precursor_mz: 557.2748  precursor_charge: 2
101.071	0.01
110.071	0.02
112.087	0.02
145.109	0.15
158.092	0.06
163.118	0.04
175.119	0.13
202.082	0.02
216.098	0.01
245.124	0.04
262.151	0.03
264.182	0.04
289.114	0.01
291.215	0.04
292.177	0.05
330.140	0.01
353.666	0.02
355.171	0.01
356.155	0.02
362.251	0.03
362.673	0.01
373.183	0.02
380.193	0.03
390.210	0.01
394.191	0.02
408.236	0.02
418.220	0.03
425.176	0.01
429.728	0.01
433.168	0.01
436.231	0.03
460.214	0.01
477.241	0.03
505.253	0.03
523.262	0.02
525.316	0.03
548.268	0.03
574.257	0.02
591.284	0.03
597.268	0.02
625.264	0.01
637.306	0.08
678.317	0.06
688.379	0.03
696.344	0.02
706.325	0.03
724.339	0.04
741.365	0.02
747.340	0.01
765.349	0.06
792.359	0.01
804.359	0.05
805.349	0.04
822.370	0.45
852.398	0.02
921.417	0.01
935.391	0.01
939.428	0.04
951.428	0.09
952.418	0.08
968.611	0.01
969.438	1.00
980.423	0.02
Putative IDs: {"(+144.10)-FGSSNSQSR": "very high, 99%"}
Mods: an iTRAQ 4-plex tag on the N-terminus
Molecular formula: C42[13C]3H72N15[15N]O17
Precursor neutral mass: 1112.535 Da
Residues the ladder does not order: none
Fragment annotation: 822.370 [y_8], 145.109 [intact tag], 175.119 [y_1], 637.306 [b_5], 765.349 [y_7], 678.317 [y_6], 158.092 [y_1-NH3], 804.359 [y_8-H2O], 292.177 [b_1], 724.339 [b_6], 264.182 [a_1], 939.428 [b_8], 245.124 [y_2-NH3], 805.349 [y_8-NH3], 548.268 [precursor-H2O++], 262.151 [y_2], 477.241 [y_4], 591.284 [y_5], 418.220 [b_3-H2O], 706.325 [b_6-H2O], 436.231 [b_3], 505.253 [b_4-H2O], 852.398 [b_7], 523.262 [b_4], 574.257 [y_5-NH3], 408.236 [a_3], 112.087 [R-NH3 immonium], 696.344 [a_6], 373.183 [y_3-NH3], 202.082 [int(SN)], 216.098 [int(SQ)], 921.417 [b_8-H2O], 747.340 [y_7-H2O], 390.210 [y_3], 289.114 [int(SSN)], 460.214 [y_4-NH3], 330.140 [int(NSQ)], 101.071 [Q immonium]

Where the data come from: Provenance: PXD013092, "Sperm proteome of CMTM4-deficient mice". Biological source: Mus musculus. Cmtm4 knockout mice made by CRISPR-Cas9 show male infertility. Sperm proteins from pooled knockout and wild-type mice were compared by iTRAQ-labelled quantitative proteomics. Experimental condition: material: sperm; itraq mix: Cmtm4 knockout and wild type. The sample was digested using trypsin. MS/MS acquired on Q Exactive.